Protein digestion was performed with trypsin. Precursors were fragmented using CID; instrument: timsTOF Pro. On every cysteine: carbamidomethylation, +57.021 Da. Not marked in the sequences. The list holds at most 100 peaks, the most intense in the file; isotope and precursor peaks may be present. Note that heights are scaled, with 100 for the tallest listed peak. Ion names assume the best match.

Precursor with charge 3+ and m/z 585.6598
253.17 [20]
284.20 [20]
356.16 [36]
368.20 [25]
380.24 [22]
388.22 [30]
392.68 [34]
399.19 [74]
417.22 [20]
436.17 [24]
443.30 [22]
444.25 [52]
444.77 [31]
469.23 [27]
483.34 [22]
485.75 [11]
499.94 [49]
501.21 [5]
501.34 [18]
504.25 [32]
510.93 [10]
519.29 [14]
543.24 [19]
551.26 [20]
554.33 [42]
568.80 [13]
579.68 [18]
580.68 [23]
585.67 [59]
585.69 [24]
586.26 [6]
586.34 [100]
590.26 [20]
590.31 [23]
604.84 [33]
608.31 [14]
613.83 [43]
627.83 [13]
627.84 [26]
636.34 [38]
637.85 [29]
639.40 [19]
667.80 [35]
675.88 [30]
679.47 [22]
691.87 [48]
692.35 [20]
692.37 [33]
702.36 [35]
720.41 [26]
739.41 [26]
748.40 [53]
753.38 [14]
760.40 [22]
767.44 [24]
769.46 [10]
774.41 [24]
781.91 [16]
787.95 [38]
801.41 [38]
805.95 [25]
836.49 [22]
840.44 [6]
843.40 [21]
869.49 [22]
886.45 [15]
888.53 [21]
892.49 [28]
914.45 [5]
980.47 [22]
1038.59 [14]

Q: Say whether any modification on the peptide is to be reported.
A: None to report.

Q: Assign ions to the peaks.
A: y(4) 501.34, y(6) 767.44, y(9) 1038.59, b(4) 554.33, b(6) 774.41, b(7)^2+ 444.25, b(10)^2+ 627.83, b(12)^2+ 748.40, y(4)-H2O 483.34, b(7)-H2O 869.49, b(12)-H2O^2+ 739.41

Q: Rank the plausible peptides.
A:
#1 LRFHYGLTEHQLLK - 98%

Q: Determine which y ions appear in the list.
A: y4, y6 and y9.

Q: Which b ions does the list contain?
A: b4, b6, b7, b10 and b12.